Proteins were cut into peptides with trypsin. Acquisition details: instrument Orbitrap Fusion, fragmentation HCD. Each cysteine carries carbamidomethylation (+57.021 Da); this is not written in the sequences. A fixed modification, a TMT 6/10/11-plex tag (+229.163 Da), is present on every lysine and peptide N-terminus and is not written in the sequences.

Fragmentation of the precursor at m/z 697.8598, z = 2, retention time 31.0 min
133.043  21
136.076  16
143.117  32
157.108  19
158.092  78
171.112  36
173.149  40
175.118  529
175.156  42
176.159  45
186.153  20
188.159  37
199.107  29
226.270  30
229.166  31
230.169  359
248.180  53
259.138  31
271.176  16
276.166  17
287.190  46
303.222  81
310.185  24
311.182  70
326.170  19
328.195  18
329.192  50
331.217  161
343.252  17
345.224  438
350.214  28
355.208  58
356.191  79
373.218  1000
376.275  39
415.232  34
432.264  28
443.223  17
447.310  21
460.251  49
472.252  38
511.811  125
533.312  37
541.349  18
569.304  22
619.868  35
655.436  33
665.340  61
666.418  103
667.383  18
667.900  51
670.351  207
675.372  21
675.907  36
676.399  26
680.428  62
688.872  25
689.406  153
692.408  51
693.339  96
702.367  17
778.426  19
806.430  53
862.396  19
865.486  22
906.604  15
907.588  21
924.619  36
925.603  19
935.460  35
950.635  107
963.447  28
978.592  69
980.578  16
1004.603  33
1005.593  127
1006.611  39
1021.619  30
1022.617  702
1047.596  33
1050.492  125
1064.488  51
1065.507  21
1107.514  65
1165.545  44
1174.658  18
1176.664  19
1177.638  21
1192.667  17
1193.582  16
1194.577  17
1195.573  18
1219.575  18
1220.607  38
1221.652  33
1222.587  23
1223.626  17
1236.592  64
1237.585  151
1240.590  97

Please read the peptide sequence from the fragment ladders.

The precursor m/z of 697.8598 at charge 2+ translates to a neutral mass of 1393.705 Da.

y ions: C-terminus first, starting mass water plus a proton (19.018):
y1 175.118: +156.100 = R
y3 345.224: +170.106 = perhaps A + V, or G + L/I (order unknown)
y4 460.251: +115.027 = D
y6 702.367: +242.116 = perhaps E + L/I, or N + Q (order unknown)
y7 862.396: +160.029 = C(+57.02)
y8 963.447: +101.051 = T
y9 1064.488: +101.041 = T
From the last y ion up to MH+: 330.22 = T with the terminal +229.16

b ions, from the N-terminus, starting at a proton (1.007):
b1 331.217: +330.210 = T with the terminal +229.16
b2 432.264: +101.047 = T
b3 533.312: +101.048 = T
b4 693.339: +160.027 = C(+57.02)
b5 806.430: +113.091 = L/I
b6 935.460: +129.030 = E
b7 1050.492: +115.032 = D
b8 1107.514: +57.022 = G
b9 1220.607: +113.093 = L/I
Delta mass, final b ion to full peptide (MH+ minus water): 156.09 = R

Calculated mass 1393.707 Da; matched peptide TTTCLEDGIR. The steps do not tell L from I, so the letters chosen there are not shown by the ladders.

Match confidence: 99%
Fragment matches:
y1 175.118
y3 345.224
y4 460.251
y6 702.367
y7 862.396
y8 963.447
y9 1064.488
b1 331.217
b2 432.264
b3 533.312
b4 693.339
b5 806.430
b6 935.460
b7 1050.492
b8 1107.514
b9 1220.607
y1-H2O 157.108
y1-NH3 158.092
y2-NH3 271.176
y3-NH3 328.195
y4-NH3 443.223
a1 303.222
a5 778.426
immonium C(cam) 133.043
intact tag 230.169